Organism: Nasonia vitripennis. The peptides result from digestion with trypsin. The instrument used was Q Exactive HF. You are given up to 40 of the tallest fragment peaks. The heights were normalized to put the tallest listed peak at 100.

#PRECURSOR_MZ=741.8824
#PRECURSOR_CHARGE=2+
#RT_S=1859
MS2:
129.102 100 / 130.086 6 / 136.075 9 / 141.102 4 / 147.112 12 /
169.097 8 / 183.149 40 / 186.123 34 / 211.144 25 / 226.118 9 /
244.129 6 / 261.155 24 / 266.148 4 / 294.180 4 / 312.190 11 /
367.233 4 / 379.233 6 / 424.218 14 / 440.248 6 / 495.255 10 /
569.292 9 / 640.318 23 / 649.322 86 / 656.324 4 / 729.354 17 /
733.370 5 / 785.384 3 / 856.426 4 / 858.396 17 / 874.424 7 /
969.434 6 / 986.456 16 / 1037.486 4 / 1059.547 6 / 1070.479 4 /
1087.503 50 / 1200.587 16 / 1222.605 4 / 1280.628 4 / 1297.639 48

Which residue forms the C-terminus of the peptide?
The residue is lysine (K).

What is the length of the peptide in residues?
Length: 13 residues.

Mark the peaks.
y1 (147.11), y2 (261.16), y3 (424.22), y4 (495.26), y6 (729.35), y7 (858.40), y8 (986.46), y9 (1087.50), y10 (1200.59), y11 (1297.64), y11 2+ (649.32), b2 (186.12), b10 (1059.55), b11 (1222.61), y1-H2O (129.10), y1-NH3 (130.09), y2-NH3 (244.13), y8-NH3 (969.43), y9-NH3 (1070.48), y11-H2O 2+ (640.32), b2-NH3 (169.10), b3-NH3 (266.15), b4-NH3 (379.23), precursor-NH3 2+ (733.37), PL-CO internal (183.15), PL internal (211.14), PLT-H2O internal (294.18), PLT internal (312.19), PLTQ internal (440.25), PLTQE internal (569.29), PLTQES internal (656.32), imm Y (136.08)

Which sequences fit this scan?
GKPLTQESFAYNK (99%)

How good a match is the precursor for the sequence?
Since the calculated m/z is 741.8830, the error works out to -0.8 ppm.

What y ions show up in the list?
y1, y2, y3, y4, y6, y7, y8, y9, y10 and y11.